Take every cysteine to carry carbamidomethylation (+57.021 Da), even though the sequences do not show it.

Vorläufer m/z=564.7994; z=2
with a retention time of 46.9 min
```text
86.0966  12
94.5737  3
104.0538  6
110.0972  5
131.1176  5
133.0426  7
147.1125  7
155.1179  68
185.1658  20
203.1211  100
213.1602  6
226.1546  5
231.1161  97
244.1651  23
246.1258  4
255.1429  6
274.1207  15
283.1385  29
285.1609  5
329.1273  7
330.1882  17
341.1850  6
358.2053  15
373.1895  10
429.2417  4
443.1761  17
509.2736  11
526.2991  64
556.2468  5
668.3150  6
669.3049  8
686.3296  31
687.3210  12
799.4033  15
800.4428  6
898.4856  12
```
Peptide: VMVICPANPK, probability 0.99
Elemental formula: C49H85N13O13S2; Theoretical neutral mass: 1127.5831 Da; Share of listed intensity explained: 80%; Backbone bonds with an ion: 8 of 9; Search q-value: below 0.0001; From protein: Large ribosomal subunit protein bL36 (rpmJ, P0A495); Protein positions: 23-32
Peak annotations: 147.1125 = y1 | 244.1651 = y2 | 358.2053 = y3 | 429.2417 = y4 | 526.2991 = y5 | 686.3296 = y6 | 799.4033 = y7 | 898.4856 = y8 | 231.1161 = b2 | 330.1882 = b3 | 226.1546 = y2-H2O | 341.1850 = y3-NH3 | 509.2736 = y5-NH3 | 255.1429 = y5-NH3 2+ | 669.3049 = y6-NH3 | 203.1211 = a2 | 185.1658 = VI-CO internal | 213.1602 = VI internal | 246.1258 = IC-CO internal | 274.1207 = IC internal | 283.1385 = PAN internal | 329.1273 = CPA internal | 373.1895 = VIC internal | 86.0966 = imm(L/I) | 104.0538 = imm(M) | 133.0426 = imm(C(cam))

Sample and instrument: The specimen is from Streptococcus pneumoniae TIGR4. The study checks for ribosomal protein bL27 and its N-terminal processing in purified 70S ribosomes of Streptococcus pneumoniae. Ribosomes from wild-type TIGR4 are compared with those from a TIGR4 mutant lacking the Prp protease, one run each. Recorded for this sample: strain: TIGR4; material: purified 70S ribosome; extract: in-gel trypsin digest, three gel slices. The proteins had been digested by trypsin. Data were collected on Q Exactive HF.